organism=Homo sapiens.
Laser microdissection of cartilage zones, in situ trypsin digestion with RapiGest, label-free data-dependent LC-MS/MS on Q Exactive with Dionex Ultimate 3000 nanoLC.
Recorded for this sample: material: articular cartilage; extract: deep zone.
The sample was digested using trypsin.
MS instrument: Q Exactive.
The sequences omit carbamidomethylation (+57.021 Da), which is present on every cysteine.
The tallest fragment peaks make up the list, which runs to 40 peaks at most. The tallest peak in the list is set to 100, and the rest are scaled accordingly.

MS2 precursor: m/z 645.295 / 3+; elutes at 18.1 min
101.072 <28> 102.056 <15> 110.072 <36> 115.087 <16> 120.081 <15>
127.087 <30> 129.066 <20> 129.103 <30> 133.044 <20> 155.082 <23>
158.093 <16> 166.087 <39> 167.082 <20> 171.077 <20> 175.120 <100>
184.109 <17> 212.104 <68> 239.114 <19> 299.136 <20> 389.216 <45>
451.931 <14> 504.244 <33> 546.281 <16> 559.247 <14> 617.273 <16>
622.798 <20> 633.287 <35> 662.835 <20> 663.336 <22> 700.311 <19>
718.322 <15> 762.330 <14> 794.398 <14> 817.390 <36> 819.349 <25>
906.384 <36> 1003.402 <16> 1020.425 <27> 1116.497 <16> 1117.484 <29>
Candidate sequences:
1. KDNCVTVPNSGQ(deam)EDVDR (confident)
Modifications: deamidation on Q12; Intensity explained: 62%; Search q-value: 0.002; Protein match: Cartilage oligomeric matrix protein (COMP, P49747); Protein's organism: Homo sapiens; Order not fixed by the main ion series: K1-V5, V15-D16
Interpreted peaks:
101.072 <28> [n/a] 102.056 <15> [immonium E] 110.072 <36> [n/a] 115.087 <16> [n/a] 120.081 <15> [n/a]
127.087 <30> [n/a] 129.066 <20> [n/a] 129.103 <30> [n/a] 133.044 <20> [immonium C(cam)] 155.082 <23> [n/a]
158.093 <16> [y(1)-NH3] 166.087 <39> [n/a] 167.082 <20> [n/a] 171.077 <20> [b(3)-NH3++] 175.120 <100> [y(1)]
184.109 <17> [int. PN-CO] 212.104 <68> [int. PN] 239.114 <19> [n/a] 299.136 <20> [int. PNS] 389.216 <45> [y(3)]
451.931 <14> [n/a] 504.244 <33> [y(4)] 546.281 <16> [n/a] 559.247 <14> [y(10)++] 617.273 <16> [b(5)]
622.798 <20> [n/a] 633.287 <35> [y(5)] 662.835 <20> [n/a] 663.336 <22> [n/a] 700.311 <19> [b(6)-H2O]
718.322 <15> [b(6)] 762.330 <14> [y(6)] 794.398 <14> [n/a] 817.390 <36> [b(7)] 819.349 <25> [y(7)]
906.384 <36> [y(8)] 1003.402 <16> [y(9)-NH3] 1020.425 <27> [y(9)] 1116.497 <16> [n/a] 1117.484 <29> [y(10)]